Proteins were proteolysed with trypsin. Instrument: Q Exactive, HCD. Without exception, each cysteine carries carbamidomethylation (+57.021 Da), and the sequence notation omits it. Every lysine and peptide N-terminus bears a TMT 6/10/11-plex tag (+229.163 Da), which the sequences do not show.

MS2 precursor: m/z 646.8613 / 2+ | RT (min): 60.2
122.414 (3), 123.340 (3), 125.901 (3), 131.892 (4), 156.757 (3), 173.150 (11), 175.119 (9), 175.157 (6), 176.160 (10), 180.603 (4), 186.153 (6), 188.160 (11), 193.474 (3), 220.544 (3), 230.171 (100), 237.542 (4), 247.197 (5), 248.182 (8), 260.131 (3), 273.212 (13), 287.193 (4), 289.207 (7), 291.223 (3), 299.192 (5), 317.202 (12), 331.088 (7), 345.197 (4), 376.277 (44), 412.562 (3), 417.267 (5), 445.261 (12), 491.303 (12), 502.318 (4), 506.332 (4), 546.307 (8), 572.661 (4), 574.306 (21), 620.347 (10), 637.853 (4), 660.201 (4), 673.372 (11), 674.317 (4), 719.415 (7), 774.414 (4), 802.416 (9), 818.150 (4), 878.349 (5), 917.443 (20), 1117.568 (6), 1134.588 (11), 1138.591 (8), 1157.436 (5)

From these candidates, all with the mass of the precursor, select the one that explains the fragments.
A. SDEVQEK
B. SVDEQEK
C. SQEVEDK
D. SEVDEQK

C, SQEVEDK. Matched fragment ions of the b and y series: 3 for A, 3 for B, 10 for C and 3 for D.

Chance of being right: 99%
Fragment ions:
m/z 230.171: tag ion
m/z 289.207: a(1)+
m/z 317.202: b(1)+
m/z 376.277: y(1)+
m/z 417.267: a(2)+
m/z 445.261: b(2)+
m/z 491.303: y(2)+
m/z 546.307: a(3)+
m/z 574.306: b(3)+
m/z 620.347: y(3)+
m/z 637.853: precursor-H2O++
m/z 673.372: b(4)+
m/z 719.415: y(4)+
m/z 802.416: b(5)+
m/z 917.443: b(6)+